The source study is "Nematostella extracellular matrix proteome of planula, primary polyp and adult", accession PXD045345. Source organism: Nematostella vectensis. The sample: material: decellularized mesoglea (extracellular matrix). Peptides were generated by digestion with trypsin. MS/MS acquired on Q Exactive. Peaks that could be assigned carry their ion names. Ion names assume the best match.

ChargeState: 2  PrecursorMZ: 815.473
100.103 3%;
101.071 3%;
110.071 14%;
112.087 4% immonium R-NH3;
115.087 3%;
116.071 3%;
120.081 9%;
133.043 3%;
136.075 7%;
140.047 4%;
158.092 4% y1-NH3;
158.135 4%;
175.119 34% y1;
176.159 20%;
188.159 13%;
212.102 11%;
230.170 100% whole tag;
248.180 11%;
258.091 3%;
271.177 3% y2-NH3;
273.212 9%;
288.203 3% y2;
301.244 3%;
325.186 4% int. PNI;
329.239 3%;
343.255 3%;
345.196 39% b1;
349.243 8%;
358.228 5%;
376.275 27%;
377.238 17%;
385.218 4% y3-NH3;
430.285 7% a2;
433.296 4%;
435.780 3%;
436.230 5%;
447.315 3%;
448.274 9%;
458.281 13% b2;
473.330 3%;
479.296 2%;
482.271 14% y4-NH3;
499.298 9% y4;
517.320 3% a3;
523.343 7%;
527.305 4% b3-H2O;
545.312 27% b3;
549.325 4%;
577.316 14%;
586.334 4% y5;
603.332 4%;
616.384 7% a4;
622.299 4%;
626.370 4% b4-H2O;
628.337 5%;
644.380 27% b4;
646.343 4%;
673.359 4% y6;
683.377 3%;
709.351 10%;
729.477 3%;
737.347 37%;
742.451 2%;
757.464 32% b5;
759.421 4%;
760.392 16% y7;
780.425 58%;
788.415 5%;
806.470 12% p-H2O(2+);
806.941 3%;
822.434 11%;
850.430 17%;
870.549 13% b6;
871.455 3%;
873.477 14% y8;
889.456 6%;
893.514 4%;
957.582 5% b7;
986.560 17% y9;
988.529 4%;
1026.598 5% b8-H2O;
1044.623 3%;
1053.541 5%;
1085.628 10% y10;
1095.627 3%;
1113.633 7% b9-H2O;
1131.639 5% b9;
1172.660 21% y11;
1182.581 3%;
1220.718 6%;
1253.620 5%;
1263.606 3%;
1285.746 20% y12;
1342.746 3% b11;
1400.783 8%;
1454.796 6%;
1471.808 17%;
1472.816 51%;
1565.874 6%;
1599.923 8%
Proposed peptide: [TMT6plex]-DLSVLISSSPNIR
Confidence: almost certain, 99%
Formula: C68[13C]4H125N18[15N]O23
Calculated monoisotopic mass: 1628.9300 Da
Backbone bonds with an ion: 11 of 12
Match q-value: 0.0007
Organism: Nematostella vectensis
Precursor neutral mass: 1628.931 Da